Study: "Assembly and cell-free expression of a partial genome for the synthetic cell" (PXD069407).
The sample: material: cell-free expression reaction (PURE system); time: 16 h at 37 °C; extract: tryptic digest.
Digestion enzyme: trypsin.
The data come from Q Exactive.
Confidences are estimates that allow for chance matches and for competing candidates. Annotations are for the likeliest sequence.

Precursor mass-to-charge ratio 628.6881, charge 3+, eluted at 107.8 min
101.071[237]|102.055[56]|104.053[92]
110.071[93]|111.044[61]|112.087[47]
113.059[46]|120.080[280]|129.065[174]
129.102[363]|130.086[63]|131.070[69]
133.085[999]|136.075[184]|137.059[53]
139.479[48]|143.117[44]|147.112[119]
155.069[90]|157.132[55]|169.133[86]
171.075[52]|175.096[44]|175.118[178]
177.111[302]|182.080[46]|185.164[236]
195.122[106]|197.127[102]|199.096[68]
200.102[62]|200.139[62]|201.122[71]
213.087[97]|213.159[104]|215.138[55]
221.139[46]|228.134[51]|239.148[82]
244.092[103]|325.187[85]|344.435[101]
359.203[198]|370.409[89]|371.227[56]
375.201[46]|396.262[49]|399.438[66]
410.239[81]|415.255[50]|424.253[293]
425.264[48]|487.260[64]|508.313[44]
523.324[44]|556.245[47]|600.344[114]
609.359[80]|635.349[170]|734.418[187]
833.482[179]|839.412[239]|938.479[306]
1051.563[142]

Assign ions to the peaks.
101.071 -> imm. Q, 120.080 -> imm. F, 129.102 -> y1-H2O, 130.086 -> y1-NH3, 147.112 -> y1, 169.133 -> a2, 197.127 -> b2, 325.187 -> b3, 396.262 -> a4, 410.239 -> internal-PGGVV, 424.253 -> b4, 508.313 -> y4, 523.324 -> internal-PGGVVL, 609.359 -> y5, 635.349 -> b7, 734.418 -> b8, 833.482 -> b9, 839.412 -> y7, 938.479 -> y8, 1051.563 -> y9

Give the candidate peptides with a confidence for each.
PVQVPGGVVLVDDTFTIK
Assignment confidence: 0.99